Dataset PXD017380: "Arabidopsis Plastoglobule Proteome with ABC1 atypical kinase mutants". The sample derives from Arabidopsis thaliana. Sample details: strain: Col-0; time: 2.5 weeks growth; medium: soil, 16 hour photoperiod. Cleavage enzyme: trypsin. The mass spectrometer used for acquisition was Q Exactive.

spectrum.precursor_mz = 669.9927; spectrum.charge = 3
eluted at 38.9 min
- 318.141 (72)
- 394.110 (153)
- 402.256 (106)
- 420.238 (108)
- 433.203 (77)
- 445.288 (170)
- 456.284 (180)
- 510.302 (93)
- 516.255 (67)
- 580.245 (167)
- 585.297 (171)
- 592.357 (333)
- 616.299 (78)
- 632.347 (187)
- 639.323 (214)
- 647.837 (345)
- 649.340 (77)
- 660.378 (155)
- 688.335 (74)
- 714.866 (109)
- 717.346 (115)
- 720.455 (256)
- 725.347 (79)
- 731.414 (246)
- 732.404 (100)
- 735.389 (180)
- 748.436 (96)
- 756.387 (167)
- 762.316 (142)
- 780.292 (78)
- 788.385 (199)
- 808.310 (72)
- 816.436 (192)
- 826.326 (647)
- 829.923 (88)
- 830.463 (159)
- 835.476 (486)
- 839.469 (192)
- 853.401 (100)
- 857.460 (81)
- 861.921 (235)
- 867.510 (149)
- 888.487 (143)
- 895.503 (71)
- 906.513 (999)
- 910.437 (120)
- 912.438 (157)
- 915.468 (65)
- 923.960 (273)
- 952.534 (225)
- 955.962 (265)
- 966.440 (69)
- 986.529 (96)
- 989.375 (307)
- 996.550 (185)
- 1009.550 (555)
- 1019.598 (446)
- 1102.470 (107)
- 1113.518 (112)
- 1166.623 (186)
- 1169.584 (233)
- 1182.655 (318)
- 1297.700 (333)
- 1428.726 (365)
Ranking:
1. PSTFM[+15.9949]MDYLADKFGIQK	confident
Mods: oxidation on M5 | Share of listed intensity explained: 58% | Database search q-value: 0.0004 | Order not shown by the fragments: G14-K17
Peak assignments: int(M[+15.9949]MD) = 394.11; b4 = 433.20; y4 = 445.29; y9++ = 510.30; b5 = 580.25; y5 = 592.36; y11++ = 649.34; y12++ = 714.87; y6 = 720.46; y13-CH4SO++ = 756.39; b7-CH4SO = 762.32; y13++ = 788.39; b7-H2O = 808.31; b7 = 826.33; y14-CH4SO++ = 829.92; y7 = 835.48; y14-NH3++ = 853.40; y14++ = 861.92; y8-H2O = 888.49; y8 = 906.51; y15++ = 912.44; y16-CH4SO++ = 923.96; y16++ = 955.96; b8 = 989.38; y9 = 1019.60; b9 = 1102.47; y10 = 1182.66; y11 = 1297.70; y12 = 1428.73